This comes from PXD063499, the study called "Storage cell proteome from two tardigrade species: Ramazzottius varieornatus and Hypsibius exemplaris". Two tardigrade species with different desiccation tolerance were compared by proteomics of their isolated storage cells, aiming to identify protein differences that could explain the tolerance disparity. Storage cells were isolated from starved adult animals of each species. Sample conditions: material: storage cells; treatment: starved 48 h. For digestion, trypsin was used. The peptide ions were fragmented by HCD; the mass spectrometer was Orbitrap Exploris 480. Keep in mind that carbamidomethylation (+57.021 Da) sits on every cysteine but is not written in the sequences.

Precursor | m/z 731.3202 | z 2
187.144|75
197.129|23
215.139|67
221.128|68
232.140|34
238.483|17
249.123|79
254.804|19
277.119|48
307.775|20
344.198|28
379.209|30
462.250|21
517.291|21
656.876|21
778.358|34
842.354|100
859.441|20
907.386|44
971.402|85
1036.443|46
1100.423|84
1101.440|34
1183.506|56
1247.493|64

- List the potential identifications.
  ITFEESNDM(ox)FGR (almost certain)

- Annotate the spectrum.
  a2 (187.144) | b2-H2O (197.129) | b2 (215.139) | internal TF-CO (221.128) | y2 (232.140) | internal TF (249.123) | internal FE (277.119) | b3-H2O (344.198) | y3 (379.209) | y4-CH4SO (462.250) | y7 (842.354) | y8-CH4SO (907.386) | y8 (971.402) | y9 (1100.423) | y10-CH4SO (1183.506) | y10 (1247.493)

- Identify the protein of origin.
  Nuclear receptor 2C2-associated protein (BV898_02519, A0A1W0X8S8, Hypsibius exemplaris), residues 120 to 131.